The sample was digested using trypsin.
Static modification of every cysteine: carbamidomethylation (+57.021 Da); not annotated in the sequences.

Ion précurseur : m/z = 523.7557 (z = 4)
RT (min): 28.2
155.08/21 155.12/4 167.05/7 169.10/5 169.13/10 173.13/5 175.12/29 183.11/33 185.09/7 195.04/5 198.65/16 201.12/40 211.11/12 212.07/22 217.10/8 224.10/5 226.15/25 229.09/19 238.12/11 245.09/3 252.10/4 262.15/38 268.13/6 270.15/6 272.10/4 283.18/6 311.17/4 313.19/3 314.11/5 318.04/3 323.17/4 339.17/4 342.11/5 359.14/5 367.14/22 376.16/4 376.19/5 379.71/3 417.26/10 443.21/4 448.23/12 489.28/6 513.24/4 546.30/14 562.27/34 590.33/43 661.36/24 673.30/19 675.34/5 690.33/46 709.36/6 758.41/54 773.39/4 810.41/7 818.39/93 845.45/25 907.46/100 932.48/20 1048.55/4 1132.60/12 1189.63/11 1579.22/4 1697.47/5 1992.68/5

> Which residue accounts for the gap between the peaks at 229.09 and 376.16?
The gap comes to 147.07. The residue that fits is phenylalanine (F), residue mass 147.07.

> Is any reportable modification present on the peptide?
No.

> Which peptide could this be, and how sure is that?
#1 NNFNGPVCGPKPTYENKR - 99%

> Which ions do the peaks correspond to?
ion	m/z
y1	175.12
b2-NH3	212.07
b2	229.09
GPK internal	283.18
b3-NH3	359.14
b3	376.16
y3	417.26
CGPK internal	443.21
y4	546.30
y11++	675.34
y5	709.36
y13++	773.39
y6	810.41
y7	907.46
y9	1132.60
y10	1189.63

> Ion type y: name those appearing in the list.
y1, y3, y4, y5, y6, y7, y9, y10, y11 and y13.

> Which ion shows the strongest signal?
Peak m/z 907.46 -> y7: the last 7 residues (PTYENKR), charge 1+.

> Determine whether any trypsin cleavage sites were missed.
1: after K17.